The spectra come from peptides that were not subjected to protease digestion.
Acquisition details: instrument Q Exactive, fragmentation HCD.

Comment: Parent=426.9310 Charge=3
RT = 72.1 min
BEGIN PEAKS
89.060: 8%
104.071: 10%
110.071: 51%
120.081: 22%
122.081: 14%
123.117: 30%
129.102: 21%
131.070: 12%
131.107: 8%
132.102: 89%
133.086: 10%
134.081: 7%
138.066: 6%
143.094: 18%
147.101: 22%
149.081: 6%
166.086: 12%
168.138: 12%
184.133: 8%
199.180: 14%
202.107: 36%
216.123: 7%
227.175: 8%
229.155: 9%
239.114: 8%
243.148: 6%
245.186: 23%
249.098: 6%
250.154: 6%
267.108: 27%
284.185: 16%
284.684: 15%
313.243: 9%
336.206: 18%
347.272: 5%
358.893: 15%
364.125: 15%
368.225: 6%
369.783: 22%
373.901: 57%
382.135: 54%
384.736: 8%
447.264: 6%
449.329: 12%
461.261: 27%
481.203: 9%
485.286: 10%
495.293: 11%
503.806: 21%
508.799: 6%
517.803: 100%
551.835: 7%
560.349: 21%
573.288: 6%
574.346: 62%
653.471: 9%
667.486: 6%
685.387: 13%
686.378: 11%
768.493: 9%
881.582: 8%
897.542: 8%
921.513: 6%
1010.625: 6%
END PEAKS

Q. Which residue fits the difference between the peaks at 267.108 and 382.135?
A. Subtraction gives 115.027, which matches the residue mass of aspartate (D) (115.027).

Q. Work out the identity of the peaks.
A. 132.102 y1, 245.186 y2, 449.329 y8^2, 267.108 b2, 382.135 b3, 481.203 b4, 921.513 b8, 461.261 b8^2, 517.803 b9^2, 574.346 b10^2, 227.175 y2-H2O, 249.098 b2-H2O, 364.125 b3-H2O, 508.799 b9-H2O^2, 239.114 a2, 110.071 imm. H

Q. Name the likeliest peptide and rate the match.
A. HEDVKKALLLL (0.99)

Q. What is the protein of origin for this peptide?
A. DNA replication licensing factor MCM7 (MCM7, P33993), residues 347 to 357.

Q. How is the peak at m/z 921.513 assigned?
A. The peak at m/z 921.513 is the ion b8, which here means the first 8 residues (HEDVKKAL), charge 1+.

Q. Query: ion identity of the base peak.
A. That's b9^2 at m/z 517.803, in other words the first 9 residues (HEDVKKALL), charge 2+.

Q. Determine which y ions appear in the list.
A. y1, y2 and y8.